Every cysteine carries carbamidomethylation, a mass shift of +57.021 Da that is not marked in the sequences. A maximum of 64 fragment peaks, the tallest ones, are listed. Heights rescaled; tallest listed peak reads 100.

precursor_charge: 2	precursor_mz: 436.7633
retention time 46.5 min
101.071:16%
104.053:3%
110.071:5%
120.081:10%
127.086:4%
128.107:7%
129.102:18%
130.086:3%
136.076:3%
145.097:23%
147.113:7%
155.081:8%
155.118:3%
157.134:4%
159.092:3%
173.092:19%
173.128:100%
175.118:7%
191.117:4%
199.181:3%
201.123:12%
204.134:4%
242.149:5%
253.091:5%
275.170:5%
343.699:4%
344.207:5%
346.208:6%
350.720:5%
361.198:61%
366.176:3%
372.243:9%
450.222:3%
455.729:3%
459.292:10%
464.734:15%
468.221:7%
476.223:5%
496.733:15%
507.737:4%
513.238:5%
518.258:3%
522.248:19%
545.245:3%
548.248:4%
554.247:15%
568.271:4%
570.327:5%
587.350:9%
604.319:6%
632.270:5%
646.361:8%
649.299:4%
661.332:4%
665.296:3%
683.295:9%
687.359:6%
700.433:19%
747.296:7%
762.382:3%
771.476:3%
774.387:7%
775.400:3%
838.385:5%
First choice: TALQLAAGK
Confidence: 99%
Also possible: none in contention
Modified residues: none
Calculated mass: 871.5127 Da
Backbone bonds with an ion: 8 of 8
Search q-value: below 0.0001
Neutral mass: 871.512 Da
Order not fixed by the main ion series: none
Matched peaks:
m/z 147.113: y1
m/z 204.134: y2
m/z 275.170: y3
m/z 346.208: y4
m/z 459.292: y5
m/z 587.350: y6
m/z 700.433: y7
m/z 350.720: y7 2+
m/z 771.476: y8
m/z 173.092: b2
m/z 129.102: y1-H2O
m/z 130.086: y1-NH3
m/z 570.327: y6-NH3
m/z 155.081: b2-H2O
m/z 145.097: a2
m/z 101.071: imm. Q

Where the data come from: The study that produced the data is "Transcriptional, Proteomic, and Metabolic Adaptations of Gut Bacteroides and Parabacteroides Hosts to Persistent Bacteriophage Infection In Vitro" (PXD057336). Enzyme used for proteolysis: trypsin. Recorded with HCD fragmentation (instrument: Orbitrap Exploris 480).